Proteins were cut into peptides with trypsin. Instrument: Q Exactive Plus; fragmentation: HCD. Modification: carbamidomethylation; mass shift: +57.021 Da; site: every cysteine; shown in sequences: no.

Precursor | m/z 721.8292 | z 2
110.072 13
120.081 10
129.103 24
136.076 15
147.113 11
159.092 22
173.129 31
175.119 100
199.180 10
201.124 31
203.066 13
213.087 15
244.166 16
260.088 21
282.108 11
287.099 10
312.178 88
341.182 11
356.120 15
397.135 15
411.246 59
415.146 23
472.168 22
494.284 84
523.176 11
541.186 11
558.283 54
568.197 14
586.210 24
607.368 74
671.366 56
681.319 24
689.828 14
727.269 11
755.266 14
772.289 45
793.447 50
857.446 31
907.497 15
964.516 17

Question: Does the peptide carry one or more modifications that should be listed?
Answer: Yes, specifically cyclisation to pyroglutamate on the N-terminus and oxidation on M9.

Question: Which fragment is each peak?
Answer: 110.07 -> immonium H; 159.09 -> immonium W; 175.12 -> y1; 203.07 -> internal SD; 213.09 -> b2; 260.09 -> internal SDG; 282.11 -> b3-H2O; 287.10 -> internal DGN; 312.18 -> y2; 397.14 -> b4-H2O; 411.25 -> y3; 415.15 -> b4; 472.17 -> b5; 494.28 -> y4-CH4SO; 558.28 -> y4; 568.20 -> b6-H2O; 586.21 -> b6; 607.37 -> y5-CH4SO; 671.37 -> y5; 689.83 -> precursor-CH4SO 2+; 755.27 -> b7-NH3; 772.29 -> b7; 793.45 -> y6-CH4SO; 857.45 -> y6; 964.52 -> y8-CH4SO

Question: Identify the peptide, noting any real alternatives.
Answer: [-17.0265]-QTSDGNWLM[+15.9949]VHR, probability 99%

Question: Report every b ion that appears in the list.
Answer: b2, b4, b5, b6 and b7.

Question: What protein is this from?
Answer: Copine-3 (CPNE3, O75131), residues 168 to 179.

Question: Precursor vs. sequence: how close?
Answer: With a calculated m/z of 721.8277, the error comes to +2.1 ppm.